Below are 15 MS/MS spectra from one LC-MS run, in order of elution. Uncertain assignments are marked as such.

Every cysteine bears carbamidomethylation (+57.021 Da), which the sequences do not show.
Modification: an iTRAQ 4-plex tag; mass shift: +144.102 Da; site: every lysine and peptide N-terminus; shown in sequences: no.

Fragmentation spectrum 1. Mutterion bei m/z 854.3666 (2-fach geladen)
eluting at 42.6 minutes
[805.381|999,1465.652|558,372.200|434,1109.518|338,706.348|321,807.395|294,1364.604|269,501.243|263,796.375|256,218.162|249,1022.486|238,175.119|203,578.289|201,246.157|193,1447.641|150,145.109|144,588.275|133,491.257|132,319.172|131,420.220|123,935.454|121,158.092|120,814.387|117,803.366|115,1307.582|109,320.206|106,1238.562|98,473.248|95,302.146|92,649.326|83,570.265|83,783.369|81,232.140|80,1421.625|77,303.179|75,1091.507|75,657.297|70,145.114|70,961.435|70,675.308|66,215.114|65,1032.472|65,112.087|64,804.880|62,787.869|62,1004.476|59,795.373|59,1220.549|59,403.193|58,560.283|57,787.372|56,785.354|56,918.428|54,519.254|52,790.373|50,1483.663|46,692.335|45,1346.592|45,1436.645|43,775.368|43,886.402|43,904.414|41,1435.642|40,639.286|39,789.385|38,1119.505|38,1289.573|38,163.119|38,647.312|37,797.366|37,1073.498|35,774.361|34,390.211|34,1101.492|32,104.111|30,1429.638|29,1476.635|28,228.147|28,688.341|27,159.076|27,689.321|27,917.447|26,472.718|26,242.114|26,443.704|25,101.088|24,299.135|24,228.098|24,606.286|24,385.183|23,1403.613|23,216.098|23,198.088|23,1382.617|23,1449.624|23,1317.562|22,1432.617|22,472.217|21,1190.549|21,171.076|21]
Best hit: TGS(ph)ESSQTGASATSGR [moderate] / TGSESS(ph)QTGASATSGR [very low] / TGSES(ph)SQTGASATSGR [very low]
Fragment annotation, taking the likeliest candidate:
805.381,prec-98^2+
372.200,b3-98
1109.518,y12
706.348,y8
807.395,y9
1364.604,y15-98
501.243,b4-98
218.162,a1
1022.486,y11
175.119,y1
578.289,y6
246.157,b1
145.109,tag ion
588.275,b5-98
491.257,y5
319.172,y3
420.220,y4
935.454,y10
158.092,y1-17
803.366,b7-98
1307.582,y14-98
1238.562,y13
473.248,y5-18
302.146,y3-17
649.326,y7
232.140,y2
303.179,b2
1091.507,y12-18
961.435,b9-98
675.308,b6-98
215.114,y2-17
1032.472,b10-98
112.087,Imm-R-17
1004.476,y11-18
1220.549,y13-18
403.193,y4-17
560.283,y6-18
918.428,y10-17
790.373,y9-17
1436.645,b15-98 13C
904.414,b8-98
1435.642,b15-98
789.385,y9-18
1119.505,b11-98
688.341,y8-18
159.076,TG internal
689.321,y8-17
917.447,y10-18
216.098,SQ internal
198.088,SQ-18 internal
1190.549,b12-98

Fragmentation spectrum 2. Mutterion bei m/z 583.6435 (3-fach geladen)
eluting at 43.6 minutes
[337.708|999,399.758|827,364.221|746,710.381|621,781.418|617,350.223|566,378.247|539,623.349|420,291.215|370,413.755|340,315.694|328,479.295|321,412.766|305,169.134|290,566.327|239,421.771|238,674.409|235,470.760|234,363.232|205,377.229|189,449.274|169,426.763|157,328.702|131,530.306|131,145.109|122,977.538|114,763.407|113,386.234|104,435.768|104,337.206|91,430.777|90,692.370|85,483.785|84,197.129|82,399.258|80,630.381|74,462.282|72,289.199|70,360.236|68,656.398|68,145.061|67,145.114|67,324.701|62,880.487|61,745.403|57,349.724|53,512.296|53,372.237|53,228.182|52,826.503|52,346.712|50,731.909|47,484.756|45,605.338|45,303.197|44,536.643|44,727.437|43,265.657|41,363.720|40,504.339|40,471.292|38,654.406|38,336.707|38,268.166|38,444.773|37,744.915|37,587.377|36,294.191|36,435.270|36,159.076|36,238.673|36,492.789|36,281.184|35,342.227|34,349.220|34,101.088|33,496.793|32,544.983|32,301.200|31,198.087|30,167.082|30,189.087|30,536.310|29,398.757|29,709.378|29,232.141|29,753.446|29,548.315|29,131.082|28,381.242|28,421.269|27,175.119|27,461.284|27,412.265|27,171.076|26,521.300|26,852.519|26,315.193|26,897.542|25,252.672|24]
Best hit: SKTS(ph)PVASGSTSK [high] / SKT(ph)SPVASGSTSK [very low]
Fragment annotation, taking the likeliest candidate:
337.708,b4-98^2+
710.381,y6
781.418,y7
378.247,y2
623.349,y5
291.215,y1
479.295,y3
169.134,PV-28 internal
566.327,y4
674.409,b4-98
145.109,tag ion
977.538,y9
763.407,y7-18
386.234,b5-98^2+
435.768,b6-98^2+
692.370,y6-18
197.129,PV internal
360.236,y2-18
145.061,SG internal
880.487,y8
484.756,b6^2+
605.338,y5-18
303.197,b3^2+
504.339,b2
471.292,b7-98^2+
268.166,PVA internal
587.377,b3-18
294.191,b3-18^2+
159.076,AS internal
189.087,ST internal
232.141,b1
548.315,y4-18
131.082,AS-28 internal
461.284,y3-18
171.076,ST-18 internal
252.672,b2^2+

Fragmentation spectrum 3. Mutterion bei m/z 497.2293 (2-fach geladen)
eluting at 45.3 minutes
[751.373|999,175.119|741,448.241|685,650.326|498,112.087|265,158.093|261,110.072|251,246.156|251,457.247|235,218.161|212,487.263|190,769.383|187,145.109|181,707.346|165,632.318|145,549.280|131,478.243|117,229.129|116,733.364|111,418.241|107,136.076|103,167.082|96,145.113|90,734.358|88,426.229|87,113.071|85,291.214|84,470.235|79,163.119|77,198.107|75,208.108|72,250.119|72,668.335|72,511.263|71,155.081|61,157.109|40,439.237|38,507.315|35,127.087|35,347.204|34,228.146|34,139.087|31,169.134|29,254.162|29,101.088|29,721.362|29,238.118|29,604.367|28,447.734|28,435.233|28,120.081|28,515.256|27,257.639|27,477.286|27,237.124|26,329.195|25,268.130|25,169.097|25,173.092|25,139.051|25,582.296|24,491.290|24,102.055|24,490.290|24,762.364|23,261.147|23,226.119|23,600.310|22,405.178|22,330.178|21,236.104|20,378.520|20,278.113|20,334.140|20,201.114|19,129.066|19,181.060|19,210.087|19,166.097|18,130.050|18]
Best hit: TYS(ph)ATAR [moderate] / T(ph)YSATAR [very low]
Fragment annotation, taking the likeliest candidate:
175.119,y1
448.241,prec-98^2+
650.326,b5-98
112.087,Imm-R-17
158.093,y1-17
246.156,b1
218.161,a1
487.263,y5-98
145.109,tag ion
549.280,b4-98
478.243,b3-98
229.129,y2-17
418.241,y4
136.076,Imm-Y
155.081,AT-18 internal
157.109,y1-18
347.204,y3
228.146,y2-18
721.362,b6-98
329.195,y3-18
173.092,AT internal
330.178,y3-17
201.114,y4-17^2+

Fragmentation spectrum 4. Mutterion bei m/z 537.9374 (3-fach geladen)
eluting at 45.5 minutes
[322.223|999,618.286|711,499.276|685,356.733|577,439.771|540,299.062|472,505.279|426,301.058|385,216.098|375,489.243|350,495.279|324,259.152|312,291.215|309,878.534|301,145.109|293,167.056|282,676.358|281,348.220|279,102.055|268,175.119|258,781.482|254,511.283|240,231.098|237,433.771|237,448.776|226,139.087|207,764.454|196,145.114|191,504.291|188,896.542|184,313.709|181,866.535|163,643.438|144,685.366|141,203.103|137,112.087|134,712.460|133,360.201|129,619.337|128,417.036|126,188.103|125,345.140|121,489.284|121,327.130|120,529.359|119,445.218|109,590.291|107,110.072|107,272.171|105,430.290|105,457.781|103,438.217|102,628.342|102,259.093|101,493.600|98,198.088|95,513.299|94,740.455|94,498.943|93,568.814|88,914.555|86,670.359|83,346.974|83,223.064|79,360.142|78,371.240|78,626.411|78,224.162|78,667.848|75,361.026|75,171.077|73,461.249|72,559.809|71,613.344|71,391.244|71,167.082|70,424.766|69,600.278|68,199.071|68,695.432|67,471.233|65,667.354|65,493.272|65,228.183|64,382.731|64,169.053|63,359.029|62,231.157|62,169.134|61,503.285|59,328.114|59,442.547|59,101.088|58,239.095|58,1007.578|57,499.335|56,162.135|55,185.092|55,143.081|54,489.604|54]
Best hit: NTEEPSS(ph)PVRK [high]
Fragment annotation:
322.223,y4^2+
618.286,b4
356.733,y5-98^2+
505.279,prec-98^3+
489.243,b3
259.152,b1
291.215,y1
145.109,tag ion
102.055,Imm-E
448.776,y7-98^2+
896.542,y7-98
313.709,y4-17^2+
643.438,y4
112.087,Imm-R-17
712.460,y5-98
360.201,b2
529.359,y3-17
590.291,a4
430.290,y2-17
628.342,y10-98^2+
513.299,y8-98^2+
360.142,TEE internal
626.411,y4-17
224.162,y2^2+
461.249,a3
600.278,b4-18
471.233,b3-18
231.157,a1

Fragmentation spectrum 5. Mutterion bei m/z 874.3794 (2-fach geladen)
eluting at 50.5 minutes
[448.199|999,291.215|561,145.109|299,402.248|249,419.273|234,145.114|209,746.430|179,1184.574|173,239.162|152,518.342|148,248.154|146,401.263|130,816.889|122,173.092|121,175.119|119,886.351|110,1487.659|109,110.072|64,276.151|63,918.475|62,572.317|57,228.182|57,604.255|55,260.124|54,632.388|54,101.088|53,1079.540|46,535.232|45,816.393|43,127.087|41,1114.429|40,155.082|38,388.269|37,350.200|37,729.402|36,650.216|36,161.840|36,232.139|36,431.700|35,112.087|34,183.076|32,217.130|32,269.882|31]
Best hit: MGDSS(ph)QGDNNVQK [very high]
Fragment annotation:
448.199,b3
291.215,y1
145.109,tag ion
402.248,y2-17
419.273,y2
746.430,y5
518.342,y3
248.154,a1
401.263,y2-18
276.151,b1
918.475,y7
604.255,b5-98
632.388,y4
535.232,b4
729.402,y5-17

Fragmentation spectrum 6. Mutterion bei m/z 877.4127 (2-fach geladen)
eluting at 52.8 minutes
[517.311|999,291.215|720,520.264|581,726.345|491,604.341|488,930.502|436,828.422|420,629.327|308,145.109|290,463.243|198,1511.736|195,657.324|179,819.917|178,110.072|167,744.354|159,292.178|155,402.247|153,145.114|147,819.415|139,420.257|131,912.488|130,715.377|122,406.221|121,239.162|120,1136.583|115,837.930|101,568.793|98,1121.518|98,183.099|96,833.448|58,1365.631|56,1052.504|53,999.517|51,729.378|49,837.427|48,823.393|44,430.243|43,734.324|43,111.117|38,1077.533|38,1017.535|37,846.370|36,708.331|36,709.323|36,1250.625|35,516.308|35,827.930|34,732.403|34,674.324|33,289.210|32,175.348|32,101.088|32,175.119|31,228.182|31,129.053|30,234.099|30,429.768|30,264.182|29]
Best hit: FNGGHS(ph)PTQSPEK [very high]
Fragment annotation:
517.311,y3
291.215,y1
520.264,b4
726.345,b6-98
604.341,y4
930.502,y7
828.422,prec-98^2+
629.327,a5
145.109,tag ion
463.243,b3
657.324,b5
110.072,Imm-H
292.178,b1
402.247,y2-18
420.257,y2
912.488,y7-18
715.377,y5-17
406.221,b2
1136.583,y9-98
568.793,y9-98^2+
833.448,y6
1365.631,b12-98
1052.504,b9-98
999.517,y8-98
823.393,b7-98
1250.625,y11-98
732.403,y5
264.182,a1

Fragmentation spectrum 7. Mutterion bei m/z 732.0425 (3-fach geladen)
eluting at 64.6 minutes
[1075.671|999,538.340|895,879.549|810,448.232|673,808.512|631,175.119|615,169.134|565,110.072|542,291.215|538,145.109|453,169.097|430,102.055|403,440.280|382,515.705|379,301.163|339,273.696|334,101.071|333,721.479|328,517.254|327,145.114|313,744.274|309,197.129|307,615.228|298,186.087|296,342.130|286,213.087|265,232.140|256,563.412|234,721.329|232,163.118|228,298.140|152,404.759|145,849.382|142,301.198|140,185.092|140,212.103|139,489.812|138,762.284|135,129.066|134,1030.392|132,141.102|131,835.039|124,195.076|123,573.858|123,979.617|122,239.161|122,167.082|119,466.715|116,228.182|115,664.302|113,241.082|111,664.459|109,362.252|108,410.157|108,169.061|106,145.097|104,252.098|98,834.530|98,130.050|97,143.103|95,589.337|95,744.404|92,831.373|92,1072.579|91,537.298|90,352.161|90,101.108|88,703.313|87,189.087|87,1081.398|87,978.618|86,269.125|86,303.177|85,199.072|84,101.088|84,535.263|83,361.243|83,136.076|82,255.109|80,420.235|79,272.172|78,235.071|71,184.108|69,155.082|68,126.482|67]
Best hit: SS(ph)FSEGQTAPVASGTKK [high]
Fragment annotation:
1075.671,y8
538.340,y8^2+
879.549,y6
448.232,b3-98
808.512,y5
169.134,PV-28 internal
291.215,y1
145.109,tag ion
169.097,AP internal
102.055,Imm-E
440.280,y6^2+
301.163,b2-98
273.696,y2-17^2+
101.071,Imm-Q
721.479,y4
744.274,b5-18
197.129,PV internal
615.228,b4-18
186.087,GQ internal
232.140,b1
563.412,y2
721.329,b6-98
404.759,y5^2+
849.382,b7-98
489.812,y7^2+
762.284,b5
1030.392,b8-18
141.102,AP-28 internal
573.858,y9^2+
664.302,b5-98
664.459,y3
978.618,y7
535.263,b4-98
361.243,y4^2+

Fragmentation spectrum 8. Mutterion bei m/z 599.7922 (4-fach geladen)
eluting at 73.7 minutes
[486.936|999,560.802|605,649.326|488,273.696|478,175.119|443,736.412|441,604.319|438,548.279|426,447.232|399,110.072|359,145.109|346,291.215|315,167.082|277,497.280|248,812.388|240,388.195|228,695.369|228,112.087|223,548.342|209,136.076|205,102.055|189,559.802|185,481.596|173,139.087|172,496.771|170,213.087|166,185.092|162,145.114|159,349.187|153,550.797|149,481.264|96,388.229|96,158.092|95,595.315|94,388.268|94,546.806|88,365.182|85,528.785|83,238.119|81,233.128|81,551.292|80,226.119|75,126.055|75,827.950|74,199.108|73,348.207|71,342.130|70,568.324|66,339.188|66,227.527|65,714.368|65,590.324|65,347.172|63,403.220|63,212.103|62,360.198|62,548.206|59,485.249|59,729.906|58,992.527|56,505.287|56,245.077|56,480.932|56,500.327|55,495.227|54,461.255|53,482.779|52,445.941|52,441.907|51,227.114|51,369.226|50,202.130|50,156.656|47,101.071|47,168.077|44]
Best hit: GHLSRPEAQSLS(ph)PYTTSANR [high]
Fragment annotation:
560.802,b9^2+
649.326,y6
175.119,y1
604.319,b10^2+
548.279,y5
447.232,y4
110.072,Imm-H
145.109,tag ion
812.388,y7
695.369,b12-98^2+
112.087,Imm-R-17
136.076,Imm-Y
102.055,Imm-E
496.771,b8^2+
158.092,y1-17
595.315,b10-18^2+
348.207,b5^2+
339.188,b2
360.198,y3
461.255,b7^2+
202.130,b1
101.071,Imm-Q

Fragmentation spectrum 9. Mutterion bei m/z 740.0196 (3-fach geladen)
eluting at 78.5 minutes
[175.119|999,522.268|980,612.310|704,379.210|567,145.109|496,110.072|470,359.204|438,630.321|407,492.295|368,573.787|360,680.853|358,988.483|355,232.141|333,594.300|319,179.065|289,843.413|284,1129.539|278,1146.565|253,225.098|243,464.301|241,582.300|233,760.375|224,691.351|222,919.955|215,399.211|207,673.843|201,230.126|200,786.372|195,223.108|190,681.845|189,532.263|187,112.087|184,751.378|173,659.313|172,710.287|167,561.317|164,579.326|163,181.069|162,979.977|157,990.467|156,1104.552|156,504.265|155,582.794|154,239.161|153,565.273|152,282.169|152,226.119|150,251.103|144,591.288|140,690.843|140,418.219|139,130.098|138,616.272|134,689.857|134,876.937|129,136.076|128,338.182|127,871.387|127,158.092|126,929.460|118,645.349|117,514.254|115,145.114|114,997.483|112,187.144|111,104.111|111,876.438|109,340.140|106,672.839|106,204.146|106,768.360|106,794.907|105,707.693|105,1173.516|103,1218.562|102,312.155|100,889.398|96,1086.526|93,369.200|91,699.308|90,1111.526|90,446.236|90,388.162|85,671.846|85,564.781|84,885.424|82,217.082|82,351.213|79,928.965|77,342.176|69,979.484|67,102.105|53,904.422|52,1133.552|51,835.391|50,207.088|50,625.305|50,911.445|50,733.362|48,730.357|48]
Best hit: HSYIDTIPQSSRS(ph)PSYR [high]
Fragment annotation:
175.119,y1
522.268,y4
145.109,tag ion
110.072,Imm-H
573.787,y10-98^2+
680.853,y12-98^2+
843.413,b6-18
1146.565,y10-98
760.375,b5
919.955,y16-98^2+
532.263,b3
112.087,Imm-R-17
504.265,a3
282.169,b1
591.288,y5-98
876.937,y15-98^2+ 13C
136.076,Imm-Y
338.182,y2
158.092,y1-17
645.349,b4
514.254,b3-18
876.438,y15-98^2+
794.907,y14-98^2+
369.200,b2
835.391,y14-17^2+

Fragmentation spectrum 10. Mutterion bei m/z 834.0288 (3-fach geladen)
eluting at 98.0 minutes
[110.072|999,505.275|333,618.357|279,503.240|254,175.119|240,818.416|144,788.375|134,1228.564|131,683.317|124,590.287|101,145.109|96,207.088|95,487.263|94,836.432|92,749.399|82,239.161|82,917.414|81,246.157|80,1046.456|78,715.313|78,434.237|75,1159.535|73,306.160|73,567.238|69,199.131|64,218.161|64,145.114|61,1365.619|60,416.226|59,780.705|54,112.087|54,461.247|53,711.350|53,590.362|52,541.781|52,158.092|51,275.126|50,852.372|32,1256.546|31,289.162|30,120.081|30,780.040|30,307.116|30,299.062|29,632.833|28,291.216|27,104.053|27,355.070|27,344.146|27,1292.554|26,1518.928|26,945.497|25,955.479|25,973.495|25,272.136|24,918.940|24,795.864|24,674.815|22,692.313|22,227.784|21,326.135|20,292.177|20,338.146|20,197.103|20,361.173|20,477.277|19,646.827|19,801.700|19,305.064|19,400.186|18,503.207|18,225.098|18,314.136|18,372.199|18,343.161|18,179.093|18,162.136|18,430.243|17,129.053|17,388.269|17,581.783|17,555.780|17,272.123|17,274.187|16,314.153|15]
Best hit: TSTAIMSHHS(ph)LEEGLDM(ox)MNR [moderate] / TSTAIMSHHS(ph)LEEGLDMM(ox)NR [very low]
Fragment annotation, taking the likeliest candidate:
110.072,Imm-H
505.275,b4
618.357,b5
503.240,y4-64
175.119,y1
818.416,b7-18
788.375,y7-64
590.287,b10-98^2+
145.109,tag ion
207.088,SH-18 internal
487.263,b4-18
836.432,b7
749.399,b6
917.414,y8-64
246.157,b1
1046.456,y9-64
715.313,y12-98^2+
434.237,b3
1159.535,y10-64
567.238,y4
218.161,a1
416.226,b3-18
112.087,Imm-R-17
711.350,b12-98^2+
590.362,a5
158.092,y1-17
275.126,HH internal
852.372,y7
289.162,y2
104.053,Imm-M
1292.554,y11-98
945.497,a8
955.479,b8-18
973.495,b8
272.136,y2-17
197.103,SH-28 internal
477.277,a4
646.827,b11-98^2+
305.064,HS(ph) internal
225.098,SH internal
555.780,b9^2+

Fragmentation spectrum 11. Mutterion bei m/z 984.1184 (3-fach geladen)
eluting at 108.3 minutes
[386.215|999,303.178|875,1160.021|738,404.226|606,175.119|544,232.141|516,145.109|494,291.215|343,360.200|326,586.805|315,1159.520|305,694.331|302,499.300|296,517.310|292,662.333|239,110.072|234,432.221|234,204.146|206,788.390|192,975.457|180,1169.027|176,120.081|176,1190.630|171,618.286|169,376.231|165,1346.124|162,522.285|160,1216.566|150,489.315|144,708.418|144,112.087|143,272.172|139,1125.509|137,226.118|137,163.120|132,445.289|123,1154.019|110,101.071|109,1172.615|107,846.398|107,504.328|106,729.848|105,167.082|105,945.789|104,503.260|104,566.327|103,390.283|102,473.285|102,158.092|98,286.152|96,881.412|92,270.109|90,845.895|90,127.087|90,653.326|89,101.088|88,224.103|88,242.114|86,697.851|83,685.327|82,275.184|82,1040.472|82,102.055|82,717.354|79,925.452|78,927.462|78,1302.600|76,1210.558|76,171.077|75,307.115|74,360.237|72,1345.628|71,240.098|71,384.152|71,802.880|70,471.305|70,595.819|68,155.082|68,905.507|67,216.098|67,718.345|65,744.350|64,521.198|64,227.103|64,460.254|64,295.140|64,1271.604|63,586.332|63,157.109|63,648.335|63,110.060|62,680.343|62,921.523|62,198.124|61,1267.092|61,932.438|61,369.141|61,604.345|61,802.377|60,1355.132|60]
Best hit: SATLSS(ph)TESTASGMQDEVRAVGEEQR [moderate] / SATLSST(ph)ESTASGMQDEVRAVGEEQR [very low] / SATLS(ph)STESTASGMQDEVRAVGEEQR [very low]
Fragment annotation, taking the likeliest candidate:
386.215,b3-18
303.178,b2
404.226,b3
175.119,y1
232.141,b1
145.109,tag ion
586.805,y10^2+
499.300,b4-18
517.310,b4
432.221,y3
204.146,a1
788.390,y7
975.457,y18^2+
618.286,y5
376.231,a3
522.285,y9^2+
489.315,a4
112.087,Imm-R-17
101.071,Imm-Q
1172.615,y10
846.398,y15^2+ 13C
158.092,y1-17
286.152,y2-17
881.412,y16^2+
845.895,y15^2+
275.184,a2
102.055,Imm-E
717.354,y6
927.462,y8-17
802.880,y14^2+ 13C
216.098,ASG internal
586.332,b5-18
157.109,y1-18
604.345,b5
802.377,y14^2+

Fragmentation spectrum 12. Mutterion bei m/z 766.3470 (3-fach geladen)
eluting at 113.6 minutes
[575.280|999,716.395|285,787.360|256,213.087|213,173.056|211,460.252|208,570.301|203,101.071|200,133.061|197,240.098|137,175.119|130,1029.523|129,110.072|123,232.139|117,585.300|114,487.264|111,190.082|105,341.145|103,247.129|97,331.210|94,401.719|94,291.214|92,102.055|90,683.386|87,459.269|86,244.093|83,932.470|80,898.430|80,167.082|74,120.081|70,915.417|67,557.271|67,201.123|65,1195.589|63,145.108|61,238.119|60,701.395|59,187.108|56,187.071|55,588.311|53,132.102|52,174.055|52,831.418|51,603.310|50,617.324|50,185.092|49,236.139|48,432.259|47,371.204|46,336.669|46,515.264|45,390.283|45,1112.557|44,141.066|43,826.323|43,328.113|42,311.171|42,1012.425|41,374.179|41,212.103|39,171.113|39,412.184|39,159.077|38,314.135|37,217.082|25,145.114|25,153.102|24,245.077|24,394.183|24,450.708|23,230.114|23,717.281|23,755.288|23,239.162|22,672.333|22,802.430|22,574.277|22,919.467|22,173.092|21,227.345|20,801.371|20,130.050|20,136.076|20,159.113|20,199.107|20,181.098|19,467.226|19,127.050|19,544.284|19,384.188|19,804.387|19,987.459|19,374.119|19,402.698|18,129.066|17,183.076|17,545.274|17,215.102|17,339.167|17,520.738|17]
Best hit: SVEDPDQATT(ph)PTDVRDVDL [high] / SVEDPDQAT(ph)TPTDVRDVDL [very low]
Fragment annotation, taking the likeliest candidate:
575.280,b4
716.395,y6
787.360,b6
460.252,b3
101.071,Imm-Q
1029.523,y9
232.139,b1
341.145,PDQ internal
247.129,y2
331.210,b2
102.055,Imm-E
932.470,y8
915.417,b7
557.271,b4-18
145.108,tag ion
132.102,y1
831.418,y7
617.324,y5
432.259,a3
371.204,DVR internal
515.264,y9^2+
1112.557,y10-98
328.113,DPD internal
412.184,PDQA internal
314.135,PTD internal
672.333,b5

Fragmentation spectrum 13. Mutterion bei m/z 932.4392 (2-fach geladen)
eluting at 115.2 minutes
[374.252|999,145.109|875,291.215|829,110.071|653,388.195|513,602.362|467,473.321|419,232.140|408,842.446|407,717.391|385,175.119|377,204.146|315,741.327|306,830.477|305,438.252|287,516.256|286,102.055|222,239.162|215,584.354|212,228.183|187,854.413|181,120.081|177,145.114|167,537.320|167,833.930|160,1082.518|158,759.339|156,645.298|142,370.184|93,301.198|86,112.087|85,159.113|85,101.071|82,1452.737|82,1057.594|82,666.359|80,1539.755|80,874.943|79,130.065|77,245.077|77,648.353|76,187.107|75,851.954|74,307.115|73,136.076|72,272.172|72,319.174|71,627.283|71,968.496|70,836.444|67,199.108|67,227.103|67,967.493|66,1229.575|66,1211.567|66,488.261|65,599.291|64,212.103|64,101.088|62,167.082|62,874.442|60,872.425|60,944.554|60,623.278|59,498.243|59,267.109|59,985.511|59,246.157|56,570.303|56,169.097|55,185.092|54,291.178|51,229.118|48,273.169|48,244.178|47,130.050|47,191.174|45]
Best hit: SSS(ph)QENLLDEVM(ox)K [very high]
Fragment annotation:
374.252,y2-64
145.109,tag ion
291.215,y1
388.195,b3-98
602.362,y4-64
473.321,y3-64
232.140,b1
717.391,y5-64
204.146,a1
830.477,y6-64
438.252,y2
516.256,b4-98
102.055,Imm-E
537.320,y3
759.339,b6-98
645.298,b5-98
101.071,Imm-Q
666.359,y4
648.353,y4-18
319.174,b2
1229.575,b10-98
872.425,b7-98
985.511,b8-98
291.178,a2

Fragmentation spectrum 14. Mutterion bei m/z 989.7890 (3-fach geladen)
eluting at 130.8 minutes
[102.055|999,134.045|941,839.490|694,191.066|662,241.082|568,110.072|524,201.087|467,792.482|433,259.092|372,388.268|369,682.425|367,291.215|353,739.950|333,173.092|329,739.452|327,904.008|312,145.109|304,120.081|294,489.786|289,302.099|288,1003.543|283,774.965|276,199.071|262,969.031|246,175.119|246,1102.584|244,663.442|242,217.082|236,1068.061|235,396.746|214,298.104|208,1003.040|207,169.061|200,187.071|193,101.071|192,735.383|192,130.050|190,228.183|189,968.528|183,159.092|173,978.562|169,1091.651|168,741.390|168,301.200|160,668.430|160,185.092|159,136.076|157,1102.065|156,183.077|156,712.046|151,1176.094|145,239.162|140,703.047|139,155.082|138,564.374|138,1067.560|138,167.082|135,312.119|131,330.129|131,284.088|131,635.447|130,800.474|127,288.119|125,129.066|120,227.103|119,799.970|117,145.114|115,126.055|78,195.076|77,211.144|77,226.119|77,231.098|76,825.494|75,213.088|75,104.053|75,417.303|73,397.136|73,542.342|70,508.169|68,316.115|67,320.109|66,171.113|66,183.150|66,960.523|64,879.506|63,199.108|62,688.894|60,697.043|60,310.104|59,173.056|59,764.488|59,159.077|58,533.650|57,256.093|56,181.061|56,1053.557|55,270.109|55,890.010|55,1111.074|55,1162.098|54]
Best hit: KFVEWLKNAEEES(ph)ESEAEEGD [high]
Fragment annotation:
102.055,Imm-E
134.045,y1
839.490,b10^2+
191.066,y2
792.482,b4
682.425,b7^2+
739.950,b8^2+ 13C
739.452,b8^2+
904.008,b11^2+
145.109,tag ion
120.081,Imm-F
489.786,b5^2+
302.099,y3-18
1003.543,b13-98^2+ 13C
774.965,b9^2+
969.031,b12^2+ 13C
663.442,b3
1068.061,b14-98^2+ 13C
396.746,b4^2+
298.104,EEG-18 internal
1003.040,b13-98^2+
968.528,b12^2+
159.092,Imm-W
978.562,b5
1091.651,b6
564.374,b2
1067.560,b14-98^2+
312.119,AEE-18 internal
330.129,AEE internal
635.447,a3
288.119,SEA internal
417.303,b1
316.115,EEG internal
320.109,y3
173.056,y2-18
764.488,a4
270.109,SEA-18 internal
1111.074,b15-98^2+

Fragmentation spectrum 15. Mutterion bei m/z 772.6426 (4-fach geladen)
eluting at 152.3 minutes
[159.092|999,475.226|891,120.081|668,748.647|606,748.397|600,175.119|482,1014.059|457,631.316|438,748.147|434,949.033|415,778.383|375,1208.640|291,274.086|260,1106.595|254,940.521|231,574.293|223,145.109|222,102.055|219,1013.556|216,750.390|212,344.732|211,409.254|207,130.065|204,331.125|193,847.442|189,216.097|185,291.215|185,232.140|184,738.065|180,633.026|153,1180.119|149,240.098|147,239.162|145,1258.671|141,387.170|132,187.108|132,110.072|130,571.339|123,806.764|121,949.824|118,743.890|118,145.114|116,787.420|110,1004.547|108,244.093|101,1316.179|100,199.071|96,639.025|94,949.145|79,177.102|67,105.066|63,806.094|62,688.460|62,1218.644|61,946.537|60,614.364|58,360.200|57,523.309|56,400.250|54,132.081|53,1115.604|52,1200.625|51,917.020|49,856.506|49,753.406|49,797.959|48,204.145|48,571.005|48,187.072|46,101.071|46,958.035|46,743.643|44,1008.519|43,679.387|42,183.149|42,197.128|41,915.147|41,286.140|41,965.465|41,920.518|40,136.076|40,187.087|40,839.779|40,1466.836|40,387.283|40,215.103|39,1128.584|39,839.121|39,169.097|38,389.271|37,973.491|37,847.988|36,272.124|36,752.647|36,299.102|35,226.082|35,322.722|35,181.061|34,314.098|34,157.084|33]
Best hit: SQDVGFWEGEVVRELS(ph)VEEQIKR [very high]
Fragment annotation:
159.092,Imm-W
475.226,b3
120.081,Imm-F
748.647,prec-98^4+ 13C2
748.397,prec-98^4+ 13C
175.119,y1
1014.059,y16-98^2+ 13C
631.316,b5
748.147,prec-98^4+
949.033,y15-98^2+
778.383,b6
1208.640,y19-98^2+
1106.595,y17-98^2+
574.293,b4
145.109,tag ion
102.055,Imm-E
1013.556,y16-98^2+
750.390,a6
344.732,y4^2+
409.254,y5^2+
216.097,QD-28 internal
232.140,b1
1180.119,y18-98^2+
187.108,DV-28 internal
244.093,QD internal
688.460,y4
946.537,y6
614.364,y9-98^2+
360.200,b2
523.309,y7^2+
400.250,y5-18^2+
204.145,a1
187.072,EG internal
101.071,Imm-Q
286.140,GEV internal
920.518,y14-98^2+
215.103,DV internal
272.124,DVG internal

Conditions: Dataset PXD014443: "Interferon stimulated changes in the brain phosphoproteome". The biological material was derived from Mus musculus. Conditions of this sample: material: primary astrocytes; extract: singly phosphorylated peptides; fraction: 2. Digestion protease: trypsin. Instrument for these spectra: Q Exactive.